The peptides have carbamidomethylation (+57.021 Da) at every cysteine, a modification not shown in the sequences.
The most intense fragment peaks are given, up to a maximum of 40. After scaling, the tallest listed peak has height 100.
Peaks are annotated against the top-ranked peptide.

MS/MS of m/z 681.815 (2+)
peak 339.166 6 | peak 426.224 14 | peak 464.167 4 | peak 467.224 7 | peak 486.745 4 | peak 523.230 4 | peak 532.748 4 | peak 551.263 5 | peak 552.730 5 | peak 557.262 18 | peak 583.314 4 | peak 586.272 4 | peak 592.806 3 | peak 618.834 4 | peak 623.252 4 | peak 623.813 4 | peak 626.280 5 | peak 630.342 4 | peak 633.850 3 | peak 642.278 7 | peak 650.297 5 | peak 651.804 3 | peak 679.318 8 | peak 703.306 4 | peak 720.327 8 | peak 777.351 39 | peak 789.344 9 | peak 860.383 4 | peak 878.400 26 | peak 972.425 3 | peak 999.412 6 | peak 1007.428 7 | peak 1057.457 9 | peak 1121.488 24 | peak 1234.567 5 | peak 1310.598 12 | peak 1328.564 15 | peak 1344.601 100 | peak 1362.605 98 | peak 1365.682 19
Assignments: 426.224 y(3) +HNR, 557.262 y(4) +M, 720.327 y(5) +Y, 777.351 y(6) +G, 878.400 y(7) +T, 1007.428 y(8) +E, 1121.488 y(9) +N, 1234.567 y(10) +L, 586.272 b(5), 703.306 y(5)-NH3, 860.383 y(7)-H2O, 552.730 y(9)-NH3++, 339.166 b(3)-NH3, 467.224 b(4)-H2O, 626.280 b(6)-NH3, 789.344 b(7)-NH3, 1057.457 b(9)-NH3
Call: QLNETGYMHNR (99%)
PTMs: none
Monoisotopic mass: 1361.6146 Da
Matched intensity: 37%
Bonds covered: 8 of 10
Order not shown by the fragments: H9-R11

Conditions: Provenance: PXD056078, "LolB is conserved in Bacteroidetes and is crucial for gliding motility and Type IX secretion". The origin of the sample is Flavobacterium johnsoniae. Protease used: trypsin. The spectra were recorded on timsTOF Pro.